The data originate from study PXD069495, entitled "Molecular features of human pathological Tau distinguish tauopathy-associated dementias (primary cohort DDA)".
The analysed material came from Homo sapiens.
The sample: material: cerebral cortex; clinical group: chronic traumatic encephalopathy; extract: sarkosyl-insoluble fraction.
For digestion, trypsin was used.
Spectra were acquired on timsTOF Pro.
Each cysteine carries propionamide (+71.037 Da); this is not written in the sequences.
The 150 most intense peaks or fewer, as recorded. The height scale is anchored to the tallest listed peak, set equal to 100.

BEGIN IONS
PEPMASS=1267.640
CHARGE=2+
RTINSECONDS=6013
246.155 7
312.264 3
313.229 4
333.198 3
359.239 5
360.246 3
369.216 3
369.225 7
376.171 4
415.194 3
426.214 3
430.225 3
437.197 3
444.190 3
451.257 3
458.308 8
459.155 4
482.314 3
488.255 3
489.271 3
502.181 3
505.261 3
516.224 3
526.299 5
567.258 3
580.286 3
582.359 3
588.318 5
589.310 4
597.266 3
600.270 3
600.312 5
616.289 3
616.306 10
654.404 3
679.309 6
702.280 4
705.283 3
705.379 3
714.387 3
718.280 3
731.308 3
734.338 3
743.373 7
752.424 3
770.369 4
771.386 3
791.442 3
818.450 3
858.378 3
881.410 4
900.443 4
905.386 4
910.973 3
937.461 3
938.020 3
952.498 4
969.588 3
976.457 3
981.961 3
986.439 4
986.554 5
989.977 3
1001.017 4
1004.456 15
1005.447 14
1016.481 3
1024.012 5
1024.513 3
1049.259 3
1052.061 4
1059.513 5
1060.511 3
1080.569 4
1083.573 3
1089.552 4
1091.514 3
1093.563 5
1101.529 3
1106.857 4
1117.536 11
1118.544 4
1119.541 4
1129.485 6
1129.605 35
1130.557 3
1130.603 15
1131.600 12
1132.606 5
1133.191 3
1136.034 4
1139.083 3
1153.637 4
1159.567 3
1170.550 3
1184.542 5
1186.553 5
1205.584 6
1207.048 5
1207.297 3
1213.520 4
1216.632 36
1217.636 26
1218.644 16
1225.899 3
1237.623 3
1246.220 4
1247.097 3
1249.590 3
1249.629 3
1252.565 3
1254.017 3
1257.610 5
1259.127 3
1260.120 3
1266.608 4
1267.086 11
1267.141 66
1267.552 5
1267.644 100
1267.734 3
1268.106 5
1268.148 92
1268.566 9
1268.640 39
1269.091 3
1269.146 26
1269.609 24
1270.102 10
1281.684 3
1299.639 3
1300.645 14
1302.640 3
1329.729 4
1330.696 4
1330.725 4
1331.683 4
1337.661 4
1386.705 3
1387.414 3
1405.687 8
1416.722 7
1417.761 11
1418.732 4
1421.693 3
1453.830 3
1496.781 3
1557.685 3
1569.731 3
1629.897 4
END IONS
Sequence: TSWLQDCVLSLSPTNDLMVIAR at M+1
Confidence in the match: 0.65
Measured neutral mass: 2533.265 Da (M+1 peak)
Peak identities:
246.155 → y2
359.239 → y3
458.308 → y4
488.255 → b4
588.318 → a5
600.312 → y11-NH3²⁺
616.306 → b5
905.386 → b7
976.457 → a8
986.439 → b8-H2O
1004.456 → b8
1117.536 → b9
1118.544 → b9 iso1
1119.541 → b9 iso2
1129.605 → y10
1130.603 → y10 iso1
1131.600 → y10 iso2
1132.606 → y10 iso3
1186.553 → b10-H2O
1216.632 → y11
1217.636 → y11 iso1
1218.644 → y11 iso2
1267.141 → parent²⁺
1267.644 → parent²⁺ iso1
1268.148 → parent²⁺ iso2
1268.640 → parent²⁺ iso3
1299.639 → b11-H2O
1300.645 → b11-NH3
1329.729 → y12
1330.725 → y12 iso1